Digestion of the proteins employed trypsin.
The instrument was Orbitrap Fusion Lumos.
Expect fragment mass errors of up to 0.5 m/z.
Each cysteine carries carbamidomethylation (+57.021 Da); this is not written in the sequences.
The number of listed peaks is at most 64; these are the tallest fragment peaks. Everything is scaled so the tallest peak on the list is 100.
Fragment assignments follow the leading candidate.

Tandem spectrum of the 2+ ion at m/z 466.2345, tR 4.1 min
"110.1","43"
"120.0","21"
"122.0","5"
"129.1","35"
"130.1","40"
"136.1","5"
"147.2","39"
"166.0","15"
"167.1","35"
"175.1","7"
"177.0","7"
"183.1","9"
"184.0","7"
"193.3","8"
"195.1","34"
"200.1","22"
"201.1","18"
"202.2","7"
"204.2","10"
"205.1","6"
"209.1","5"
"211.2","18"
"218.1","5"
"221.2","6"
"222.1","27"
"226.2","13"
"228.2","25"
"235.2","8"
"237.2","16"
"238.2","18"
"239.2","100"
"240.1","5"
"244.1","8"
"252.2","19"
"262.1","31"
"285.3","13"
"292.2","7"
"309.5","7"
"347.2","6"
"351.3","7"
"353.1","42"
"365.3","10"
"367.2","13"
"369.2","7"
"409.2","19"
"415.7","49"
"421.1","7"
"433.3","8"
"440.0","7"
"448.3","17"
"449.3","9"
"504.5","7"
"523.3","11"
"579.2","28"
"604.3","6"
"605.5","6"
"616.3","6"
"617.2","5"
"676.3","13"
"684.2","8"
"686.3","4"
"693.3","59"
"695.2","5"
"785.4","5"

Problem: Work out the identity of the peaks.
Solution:
- y1 +K, 147.2
- y2 +D, 262.1
- y3 +F, 409.2
- y5 +IG, 579.2
- y6 +N, 693.3
- y6(2+), 347.2
- y7(2+) +H, 415.7
- b2 +TH, 239.2
- b3 +N, 353.1
- b5 +IG, 523.3
- b7 +FD, 785.4
- y1-H2O, 129.1
- y1-NH3, 130.1
- y2-H2O, 244.1
- y6-NH3, 676.3
- b2-H2O, 221.2
- a2, 211.2
- immonium H, 110.1
- immonium F, 120.0

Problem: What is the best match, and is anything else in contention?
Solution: THNIGFDK, 99%

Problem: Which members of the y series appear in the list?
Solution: y1, y2, y3, y5, y6 and y7.

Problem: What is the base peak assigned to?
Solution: The ion b2 accounts for m/z 239.2: the first 2 residues (TH), charge 1+.

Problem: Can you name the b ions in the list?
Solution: b2, b3, b5 and b7.